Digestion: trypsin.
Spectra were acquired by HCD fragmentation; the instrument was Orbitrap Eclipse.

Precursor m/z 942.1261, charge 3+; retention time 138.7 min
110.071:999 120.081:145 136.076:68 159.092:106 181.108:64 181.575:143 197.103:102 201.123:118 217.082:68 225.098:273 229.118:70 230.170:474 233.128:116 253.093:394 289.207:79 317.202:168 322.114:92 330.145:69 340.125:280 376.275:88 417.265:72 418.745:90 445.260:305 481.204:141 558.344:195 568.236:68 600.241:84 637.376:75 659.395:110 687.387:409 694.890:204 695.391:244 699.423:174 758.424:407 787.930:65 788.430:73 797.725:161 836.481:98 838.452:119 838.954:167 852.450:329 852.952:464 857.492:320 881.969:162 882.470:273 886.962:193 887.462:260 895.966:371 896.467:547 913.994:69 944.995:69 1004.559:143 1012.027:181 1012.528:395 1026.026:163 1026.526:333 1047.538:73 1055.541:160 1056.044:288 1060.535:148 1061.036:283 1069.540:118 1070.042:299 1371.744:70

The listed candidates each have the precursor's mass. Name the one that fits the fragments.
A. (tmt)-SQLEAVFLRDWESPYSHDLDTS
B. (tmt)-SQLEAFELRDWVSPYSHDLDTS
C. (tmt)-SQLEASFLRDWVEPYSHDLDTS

The peptide is (tmt)-SQLEAVFLRDWESPYSHDLDTS (A). b and y ions matched: 14 for A, 9 for B and 8 for C.

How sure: very strong
Fragment assignments: 110.071: Imm-H; 120.081: Imm-F; 136.076: Imm-Y; 159.092: Imm-W; 197.103: internal-SH-CO; 201.123: internal-DL-CO; 217.082: internal-ES; 225.098: internal-SH; 229.118: internal-DL; 230.170: cleaved tag; 253.093: internal-HD; 289.207: a1; 317.202: b1; 322.114: internal-SHD-H2O; 340.125: internal-SHD; 417.265: a2; 445.260: b2; 481.204: internal-HDLD; 558.344: b3; 600.241: internal-PYSHD; 637.376: b9++; 659.395: a4; 687.387: b4; 694.890: b10++; 695.391: b10++ isotope; 758.424: b5; 787.930: b11++; 788.430: b11++ isotope; 852.450: b12++; 852.952: b12++ isotope; 857.492: b6; 886.962: b13-H2O++; 887.462: b13-H2O++ isotope; 895.966: b13++; 896.467: b13++ isotope; 1004.559: b7; 1026.026: b15++; 1026.526: b15++ isotope; 1060.535: b16-H2O++; 1061.036: b16-NH3++; 1069.540: b16++; 1371.744: b10-NH3